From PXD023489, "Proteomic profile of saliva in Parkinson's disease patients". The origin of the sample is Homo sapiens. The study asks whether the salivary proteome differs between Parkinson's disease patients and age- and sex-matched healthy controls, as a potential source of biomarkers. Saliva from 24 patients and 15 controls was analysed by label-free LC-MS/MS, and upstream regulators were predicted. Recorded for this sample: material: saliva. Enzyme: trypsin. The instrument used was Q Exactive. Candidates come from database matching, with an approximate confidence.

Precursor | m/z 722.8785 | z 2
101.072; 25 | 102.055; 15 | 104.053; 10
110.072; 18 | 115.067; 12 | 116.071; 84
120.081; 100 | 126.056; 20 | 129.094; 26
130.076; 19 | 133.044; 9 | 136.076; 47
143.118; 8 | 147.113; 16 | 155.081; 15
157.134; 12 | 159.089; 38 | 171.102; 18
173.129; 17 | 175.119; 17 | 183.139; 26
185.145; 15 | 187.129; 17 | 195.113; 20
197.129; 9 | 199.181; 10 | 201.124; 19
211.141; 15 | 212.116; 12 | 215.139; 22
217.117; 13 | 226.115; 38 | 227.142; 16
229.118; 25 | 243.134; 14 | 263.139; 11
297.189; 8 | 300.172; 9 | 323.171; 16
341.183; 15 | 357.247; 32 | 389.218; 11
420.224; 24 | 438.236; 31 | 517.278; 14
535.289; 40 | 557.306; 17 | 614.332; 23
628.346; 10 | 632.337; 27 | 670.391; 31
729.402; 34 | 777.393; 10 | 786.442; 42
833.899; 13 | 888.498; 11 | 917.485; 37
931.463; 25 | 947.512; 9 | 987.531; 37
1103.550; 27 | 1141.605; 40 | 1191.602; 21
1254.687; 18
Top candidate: IDIWMGGVSEPLK (99%)
Modifications: none | Theoretical neutral mass: 1443.7432 Da | Mass error: -0.5 ppm | Backbone bonds with an ion: 7 of 12 | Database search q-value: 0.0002 | From protein: Myeloperoxidase (MPO, P05164) | Protein's organism: Homo sapiens | Cleavage: one end was not made by the enzyme | Order not shown by the fragments: I1-D2, G7-E10, P11-L12
Fragment annotation: 102.055 immonium E, 104.053 immonium M, 147.113 y1+, 201.124 a2+, 229.118 b2+, 357.247 y3+, 729.402 y7+, 786.442 y8+, 917.485 y9+, 1103.550 y10+